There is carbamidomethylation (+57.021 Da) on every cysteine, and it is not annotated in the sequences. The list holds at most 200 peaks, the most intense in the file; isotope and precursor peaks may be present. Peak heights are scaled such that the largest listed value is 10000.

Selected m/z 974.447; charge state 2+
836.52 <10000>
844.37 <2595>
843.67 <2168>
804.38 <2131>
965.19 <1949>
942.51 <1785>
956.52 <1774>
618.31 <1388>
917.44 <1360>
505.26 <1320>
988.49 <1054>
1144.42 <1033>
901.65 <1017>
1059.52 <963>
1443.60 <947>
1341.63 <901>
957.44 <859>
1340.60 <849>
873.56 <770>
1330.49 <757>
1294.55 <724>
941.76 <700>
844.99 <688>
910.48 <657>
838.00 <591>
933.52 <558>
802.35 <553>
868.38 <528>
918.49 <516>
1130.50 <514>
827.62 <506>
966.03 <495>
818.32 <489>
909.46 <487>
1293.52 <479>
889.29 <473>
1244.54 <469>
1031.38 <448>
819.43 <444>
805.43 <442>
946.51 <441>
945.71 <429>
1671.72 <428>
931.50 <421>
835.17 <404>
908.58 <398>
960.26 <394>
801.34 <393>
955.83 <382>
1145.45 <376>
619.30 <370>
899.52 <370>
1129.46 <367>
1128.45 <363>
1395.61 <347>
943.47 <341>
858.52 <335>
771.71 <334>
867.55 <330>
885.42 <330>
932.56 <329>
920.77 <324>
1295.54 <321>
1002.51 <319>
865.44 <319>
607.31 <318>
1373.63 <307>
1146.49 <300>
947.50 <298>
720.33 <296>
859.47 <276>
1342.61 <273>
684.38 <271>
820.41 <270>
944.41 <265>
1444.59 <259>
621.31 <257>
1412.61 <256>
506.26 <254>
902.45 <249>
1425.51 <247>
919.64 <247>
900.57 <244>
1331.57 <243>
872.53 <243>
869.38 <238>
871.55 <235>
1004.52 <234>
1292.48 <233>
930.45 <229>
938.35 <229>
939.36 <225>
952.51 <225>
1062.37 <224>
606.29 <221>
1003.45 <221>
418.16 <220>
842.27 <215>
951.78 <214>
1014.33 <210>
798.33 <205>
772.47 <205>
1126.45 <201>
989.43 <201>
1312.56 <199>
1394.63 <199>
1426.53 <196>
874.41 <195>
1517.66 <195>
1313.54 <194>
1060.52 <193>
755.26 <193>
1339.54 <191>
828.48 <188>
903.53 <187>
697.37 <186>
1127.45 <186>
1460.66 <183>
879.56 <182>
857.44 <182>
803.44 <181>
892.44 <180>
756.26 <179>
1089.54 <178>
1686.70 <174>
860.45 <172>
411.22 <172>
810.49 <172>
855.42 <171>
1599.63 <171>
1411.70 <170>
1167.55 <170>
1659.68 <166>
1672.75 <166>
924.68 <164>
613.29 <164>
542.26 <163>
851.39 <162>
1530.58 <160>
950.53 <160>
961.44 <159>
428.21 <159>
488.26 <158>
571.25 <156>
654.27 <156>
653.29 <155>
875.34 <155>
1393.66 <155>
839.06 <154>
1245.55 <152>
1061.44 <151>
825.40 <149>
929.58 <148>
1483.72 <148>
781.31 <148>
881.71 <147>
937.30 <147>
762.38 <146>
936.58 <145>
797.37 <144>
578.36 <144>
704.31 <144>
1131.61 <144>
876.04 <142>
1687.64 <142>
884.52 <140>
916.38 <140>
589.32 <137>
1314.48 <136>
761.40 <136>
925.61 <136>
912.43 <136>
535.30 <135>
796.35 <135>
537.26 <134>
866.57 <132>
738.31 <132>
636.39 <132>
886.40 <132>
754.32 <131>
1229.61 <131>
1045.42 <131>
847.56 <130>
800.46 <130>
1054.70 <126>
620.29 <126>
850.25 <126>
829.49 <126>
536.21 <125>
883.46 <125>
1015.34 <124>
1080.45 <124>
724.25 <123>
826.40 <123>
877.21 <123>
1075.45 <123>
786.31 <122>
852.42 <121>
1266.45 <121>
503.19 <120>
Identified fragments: 418.16 is y4 | 505.26 is y5 | 506.26 is y5 iso1 | 618.31 is y6 | 619.30 is y6 iso1 | 804.38 is y7 | 805.43 is y7 iso1 | 818.32 is b8 | 836.52 is y17++ | 889.29 is b9 | 899.52 is y8-H2O | 900.57 is y8-H2O iso1 | 917.44 is y8 | 918.49 is y8 iso1 | 960.26 is b10 | 961.44 is b10 iso1 | 965.19 is p-H2O++ | 988.49 is y9 | 989.43 is y9 iso1 | 1014.33 is b11-NH3 | 1015.34 is b11-NH3 iso1 | 1031.38 is b11 | 1059.52 is y10 | 1060.52 is y10 iso1 | 1126.45 is b12-H2O | 1130.50 is y11 | 1131.61 is y11 iso1 | 1144.42 is b12 | 1145.45 is b12 iso1 | 1244.54 is y12 | 1245.55 is y12 iso1 | 1330.49 is b13 | 1331.57 is b13 iso1 | 1373.63 is y13 | 1425.51 is b14-H2O | 1426.53 is b14-H2O iso1 | 1443.60 is b14 | 1444.59 is b14 iso1 | 1671.72 is y17 | 1672.75 is y17 iso1
Call: M[Oxidation]EPGGSENAAALWISEGGR (98%)
Modifications: oxidation on M1
Chemical formula: C81H126N24O30S
Explained intensity: 40%
Bonds covered: 11 of 18
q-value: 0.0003

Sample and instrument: Sample conditions: run type: standard; material: synthetic tryptic peptide pool. Instrument: Orbitrap Fusion ETD (fragmentation by CID). Fragment m/z values are accurate only to about 0.5. The sample consists of synthetic peptides.